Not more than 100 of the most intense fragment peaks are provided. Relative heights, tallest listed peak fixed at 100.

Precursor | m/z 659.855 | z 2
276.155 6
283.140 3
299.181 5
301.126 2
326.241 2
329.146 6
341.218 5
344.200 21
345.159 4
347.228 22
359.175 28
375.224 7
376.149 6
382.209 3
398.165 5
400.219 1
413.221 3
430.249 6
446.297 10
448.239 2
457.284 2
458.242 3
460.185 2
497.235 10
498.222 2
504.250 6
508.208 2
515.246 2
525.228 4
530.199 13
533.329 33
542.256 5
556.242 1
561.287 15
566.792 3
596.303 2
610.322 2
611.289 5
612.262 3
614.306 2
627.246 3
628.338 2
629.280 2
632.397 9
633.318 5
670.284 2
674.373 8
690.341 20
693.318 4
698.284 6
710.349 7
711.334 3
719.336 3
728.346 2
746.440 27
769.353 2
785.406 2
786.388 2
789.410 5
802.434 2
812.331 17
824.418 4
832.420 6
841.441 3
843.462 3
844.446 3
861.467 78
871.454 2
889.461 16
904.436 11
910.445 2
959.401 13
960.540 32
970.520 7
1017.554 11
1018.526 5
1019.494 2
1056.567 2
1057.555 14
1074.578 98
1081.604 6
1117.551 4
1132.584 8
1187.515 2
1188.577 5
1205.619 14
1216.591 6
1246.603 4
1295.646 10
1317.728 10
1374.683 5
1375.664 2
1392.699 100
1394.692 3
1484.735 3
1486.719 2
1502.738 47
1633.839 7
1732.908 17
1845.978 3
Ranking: {"IMNVDNVSVLSK": "99%"}
Modifications: none | Elemental formula: C56H99N15O19S | Theoretical neutral mass: 1317.6962 Da | Bonds covered: 9 of 11 | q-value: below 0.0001 | Order taken from the database: L10-K12
Interpreted peaks:
347.228 y3
446.297 y4
533.329 y5
632.397 y6
746.440 y7
861.467 y8
960.540 y9
1074.578 y10
1205.619 y11
359.175 b3
458.242 b4
786.388 b7
843.462 y8-H2O
844.446 y8-NH3
1056.567 y10-H2O
1057.555 y10-NH3
556.242 b5-NH3
670.284 b6-NH3
769.353 b7-NH3
430.249 a4
329.146 NVD internal
345.159 MNV internal
400.219 NVSV internal
460.185 MNVD internal
Likely co-fragmented peptide: MLVIQPYDKSQIGEVEK, charge 3, m/z 659.68; its peaks: y2 276.155, b3 344.200, y3 375.224, b4 457.284, y5 561.287, y6 674.373, y7 802.434, y8 889.461, y9 1017.554, y10 1132.584, y11 1295.646, y12 1392.699, y14 1633.839, y15 1732.908

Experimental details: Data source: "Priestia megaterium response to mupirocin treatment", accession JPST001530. The sample originates from Priestia megaterium NBRC 15308 = ATCC 14581. The study examines the expression of two isoleucyl-tRNA synthetase genes (ileS1, constitutive; ileS2, stress-induced and conferring mupirocin resistance) in Priestia megaterium. Cells were grown under control conditions and with mupirocin, and their proteomes were analysed. Proteomic analysis of Priestia megaterium cells on a Q Exactive mass spectrometer. Conditions of this sample: strain: NBRC 15308 (ATCC 14581). For digestion, trypsin was used. The instrument in this experiment was Q Exactive.